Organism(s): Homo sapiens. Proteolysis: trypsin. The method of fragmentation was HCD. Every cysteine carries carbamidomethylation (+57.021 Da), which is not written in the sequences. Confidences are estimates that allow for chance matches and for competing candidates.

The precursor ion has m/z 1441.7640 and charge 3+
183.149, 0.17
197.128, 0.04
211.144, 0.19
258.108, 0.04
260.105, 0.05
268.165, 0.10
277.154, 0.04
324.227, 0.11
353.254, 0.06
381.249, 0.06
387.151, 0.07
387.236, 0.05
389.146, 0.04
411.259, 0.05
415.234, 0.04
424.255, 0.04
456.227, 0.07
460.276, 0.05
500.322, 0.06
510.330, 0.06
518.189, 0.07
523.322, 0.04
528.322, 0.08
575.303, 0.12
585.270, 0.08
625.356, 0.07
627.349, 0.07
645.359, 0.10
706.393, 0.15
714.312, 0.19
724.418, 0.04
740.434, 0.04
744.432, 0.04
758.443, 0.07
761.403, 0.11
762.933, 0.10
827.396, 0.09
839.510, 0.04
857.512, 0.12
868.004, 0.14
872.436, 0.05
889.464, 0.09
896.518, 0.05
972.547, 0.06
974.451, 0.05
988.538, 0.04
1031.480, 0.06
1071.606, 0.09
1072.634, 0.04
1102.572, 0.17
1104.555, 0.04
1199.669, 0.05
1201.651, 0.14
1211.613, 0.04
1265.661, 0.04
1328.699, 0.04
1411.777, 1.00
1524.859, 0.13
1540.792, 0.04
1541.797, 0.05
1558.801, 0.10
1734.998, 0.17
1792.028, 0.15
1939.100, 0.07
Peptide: YIAPTVLVDVQETEPVMQEEIFGPILPIVNVQSVDEAIK
Probability correct: 99%
Next best: none found
Calculated monoisotopic mass: 4322.2647 Da
Intensity explained: 89%
Backbone bonds with an ion: 21 of 38
Precursor neutral mass: 4322.270 Da
Residues the ladder does not order: Y1-I2, A3-V6, T13-E14, P15-I21, P24-I25, P27-I28, S33-V34, E36-K39
What each peak is: 1411.777 -> y13; 714.312 -> int(PVMQEE); 211.144 -> int(PI); 1102.572 -> y10; 183.149 -> int(PI-CO); 1734.998 -> y16; 1792.028 -> y17; 706.393 -> y13^2; 868.004 -> y16^2; 1201.651 -> y11; 1524.859 -> y14; 575.303 -> y5; 857.512 -> b8; 761.403 -> y7; 324.227 -> int(PIL); 645.359 -> b6; 762.933 -> y14^2; 268.165 -> int(GPI); 1558.801 -> b14; 889.464 -> y8; 1071.606 -> b10; 585.270 -> int(PVMQE); 1939.100 -> y18; 387.151 -> int(QEE); 758.443 -> b7; 456.227 -> int(PVMQ); 625.356 -> int(PTVLVD); 518.189 -> int(MQEE); 627.349 -> b6-H2O; 972.547 -> b9; 381.249 -> int(GPIL); 510.330 -> int(PTVLV); 1199.669 -> b11; 411.259 -> int(PTVL); 872.436 -> y8-NH3; 260.105 -> int(MQ); 460.276 -> y4; 1541.797 -> b14-H2O isotope; 896.518 -> y17^2; 415.234 -> int(IFGP); 424.255 -> int(PIVN); 197.128 -> int(PV); 523.322 -> int(PIVNV); 839.510 -> b8-H2O; 258.108 -> int(QE); 988.538 -> y9; 277.154 -> b2; 1540.792 -> b14-H2O; 389.146 -> int(MQE); 1328.699 -> b12; 740.434 -> b7-H2O